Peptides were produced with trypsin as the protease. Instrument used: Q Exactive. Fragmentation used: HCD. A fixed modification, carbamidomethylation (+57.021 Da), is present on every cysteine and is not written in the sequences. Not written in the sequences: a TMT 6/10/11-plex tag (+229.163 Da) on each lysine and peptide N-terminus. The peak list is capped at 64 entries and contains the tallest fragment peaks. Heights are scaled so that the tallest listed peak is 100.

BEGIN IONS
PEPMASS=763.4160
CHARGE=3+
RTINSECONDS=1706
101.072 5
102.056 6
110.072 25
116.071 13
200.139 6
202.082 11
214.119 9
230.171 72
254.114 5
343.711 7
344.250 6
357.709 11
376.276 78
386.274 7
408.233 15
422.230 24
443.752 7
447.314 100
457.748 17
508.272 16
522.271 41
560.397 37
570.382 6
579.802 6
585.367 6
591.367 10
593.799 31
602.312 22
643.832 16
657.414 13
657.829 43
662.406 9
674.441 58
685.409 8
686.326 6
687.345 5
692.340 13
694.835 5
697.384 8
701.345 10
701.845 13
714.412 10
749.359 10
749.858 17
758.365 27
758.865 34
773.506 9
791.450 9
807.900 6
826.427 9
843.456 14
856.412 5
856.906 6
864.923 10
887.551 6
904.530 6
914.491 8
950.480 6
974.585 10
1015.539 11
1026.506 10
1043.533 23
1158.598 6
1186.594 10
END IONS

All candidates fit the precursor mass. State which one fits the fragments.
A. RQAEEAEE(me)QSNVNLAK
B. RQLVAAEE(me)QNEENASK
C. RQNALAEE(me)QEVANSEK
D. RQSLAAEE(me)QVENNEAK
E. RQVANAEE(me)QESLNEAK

Option A. Looking at matched b and y ions, we get 24 for A, 2 for B, 2 for C, 3 for D and 3 for E.

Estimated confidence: good
Fragment annotation: imm Q 101.072 | imm E 102.056 | int SN 202.082 | int NV 214.119 | tag ion 230.171 | b4++ 357.709 | y1 376.276 | b1 386.274 | b5++ 422.230 | y2 447.314 | b6++ 457.748 | b7++ 522.271 | y3 560.397 | b3 585.367 | b8++ 593.799 | y4-NH3 657.414 | b9++ 657.829 | y4 674.441 | b10-H2O++ 692.340 | b4-NH3 697.384 | b10++ 701.345 | b10++ 13C 701.845 | b4 714.412 | b11-H2O++ 749.359 | b11-NH3++ 749.858 | b11++ 758.365 | b11++ 13C 758.865 | y5 773.506 | b12++ 807.900 | b5-NH3 826.427 | b5 843.456 | b13-NH3++ 856.412 | b13-NH3++ 13C 856.906 | b13++ 864.923 | y6 887.551 | b6 914.491 | y7 974.585 | a7 1015.539 | b7-NH3 1026.506 | b7 1043.533 | a8 1158.598 | b8 1186.594